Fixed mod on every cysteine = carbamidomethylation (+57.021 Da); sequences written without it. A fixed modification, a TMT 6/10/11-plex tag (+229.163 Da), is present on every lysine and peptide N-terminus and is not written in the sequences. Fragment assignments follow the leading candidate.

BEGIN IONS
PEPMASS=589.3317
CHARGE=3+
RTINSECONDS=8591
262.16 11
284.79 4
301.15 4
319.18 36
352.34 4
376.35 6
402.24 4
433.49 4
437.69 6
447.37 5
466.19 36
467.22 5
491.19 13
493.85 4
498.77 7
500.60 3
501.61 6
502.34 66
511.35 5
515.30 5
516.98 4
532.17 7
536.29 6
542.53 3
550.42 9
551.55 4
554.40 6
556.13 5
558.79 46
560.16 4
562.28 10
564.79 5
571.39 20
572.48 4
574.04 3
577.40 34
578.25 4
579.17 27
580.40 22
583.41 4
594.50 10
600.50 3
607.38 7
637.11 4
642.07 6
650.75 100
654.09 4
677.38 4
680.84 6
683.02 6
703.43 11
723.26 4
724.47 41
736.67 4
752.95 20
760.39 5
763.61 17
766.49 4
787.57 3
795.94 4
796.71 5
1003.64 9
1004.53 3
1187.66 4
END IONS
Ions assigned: [(262.16, "y2"), (319.18, "y3"), (466.19, "y4"), (579.17, "y5"), (763.61, "y7"), (491.19, "b2"), (703.43, "b4"), (760.39, "b5"), (1003.64, "b7"), (502.34, "b7(2+)"), (558.79, "b8(2+)"), (1187.66, "b9"), (594.50, "b9(2+)"), (650.75, "b10(2+)"), (724.47, "b11(2+)"), (752.95, "b12(2+)"), (301.15, "y3-18"), (562.28, "a3 or y5-17"), (467.22, "y4 M+1"), (1004.53, "b7 M+1")]
Ranked matches:
1. NFVLGNELALFGSR (99%)
Calculated mass: 1764.9726 Da; Precursor mass error: +0.4 ppm; Share of listed intensity explained: 64%; Bonds covered: 9 of 13; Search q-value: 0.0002; From protein: DNA primase large subunit (PAPYR_8326, A0ABQ8UAU7); Protein's organism: Paratrimastix pyriformis; Stretches of unproven order: N1-F2, V3-L4, N6-E7, S13-R14

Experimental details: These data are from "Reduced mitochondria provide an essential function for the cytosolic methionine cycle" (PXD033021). Derived from Paratrimastix pyriformis. Sample conditions: material: cells; tmt channels: differential centrifugation subcellular fractions (LOPIT). The protein sample was treated with trypsin for digestion. Instrument used: Orbitrap Fusion. Fragmentation used: CID. The fragment scans are low resolution (about ±0.5 m/z).